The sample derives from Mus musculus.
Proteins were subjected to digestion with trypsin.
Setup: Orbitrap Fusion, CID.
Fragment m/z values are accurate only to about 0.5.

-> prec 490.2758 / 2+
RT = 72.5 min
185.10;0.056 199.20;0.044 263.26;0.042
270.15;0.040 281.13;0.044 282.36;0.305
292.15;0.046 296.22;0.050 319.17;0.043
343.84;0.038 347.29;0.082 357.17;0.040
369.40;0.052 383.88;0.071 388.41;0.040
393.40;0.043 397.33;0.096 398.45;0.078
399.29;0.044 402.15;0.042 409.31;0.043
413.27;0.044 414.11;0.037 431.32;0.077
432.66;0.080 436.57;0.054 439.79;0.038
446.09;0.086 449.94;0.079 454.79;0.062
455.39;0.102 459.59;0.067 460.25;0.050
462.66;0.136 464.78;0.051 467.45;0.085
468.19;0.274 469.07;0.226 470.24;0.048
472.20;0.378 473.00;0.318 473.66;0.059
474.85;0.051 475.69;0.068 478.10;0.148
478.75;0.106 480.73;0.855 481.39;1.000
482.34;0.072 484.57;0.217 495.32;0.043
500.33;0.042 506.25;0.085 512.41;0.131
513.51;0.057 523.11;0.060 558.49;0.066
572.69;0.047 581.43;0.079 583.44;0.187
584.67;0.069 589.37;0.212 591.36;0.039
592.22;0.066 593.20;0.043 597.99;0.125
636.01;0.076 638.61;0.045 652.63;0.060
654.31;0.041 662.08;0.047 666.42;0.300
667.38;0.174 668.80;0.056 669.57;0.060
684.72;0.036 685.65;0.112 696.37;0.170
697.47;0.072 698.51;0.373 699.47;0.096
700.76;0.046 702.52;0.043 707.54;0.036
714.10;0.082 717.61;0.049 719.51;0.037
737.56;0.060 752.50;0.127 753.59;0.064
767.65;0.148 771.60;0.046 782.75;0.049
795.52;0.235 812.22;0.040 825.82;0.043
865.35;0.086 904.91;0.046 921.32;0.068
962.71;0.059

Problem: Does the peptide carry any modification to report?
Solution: Reportable modification: yes; a heavy SILAC label on R9.

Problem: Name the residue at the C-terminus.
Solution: Arginine, written R.

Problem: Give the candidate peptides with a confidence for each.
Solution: ALVDLADPR(+10)
Posterior probability: 0.99

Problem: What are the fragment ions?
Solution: 481.39 precursor-H2O++; 698.51 b7; 282.36 y2; 468.19 y4; 795.52 y7 or b8; 583.44 b6; 696.37 y6; 512.41 b5; 699.47 b7 isotope; 397.33 y3; 581.43 y5; 697.47 y6 isotope; 513.51 b5 isotope

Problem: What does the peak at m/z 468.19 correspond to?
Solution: The peak at m/z 468.19 comes from y4, that is, the last 4 residues (ADPR), charge 1+.

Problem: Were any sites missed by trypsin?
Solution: No missed sites.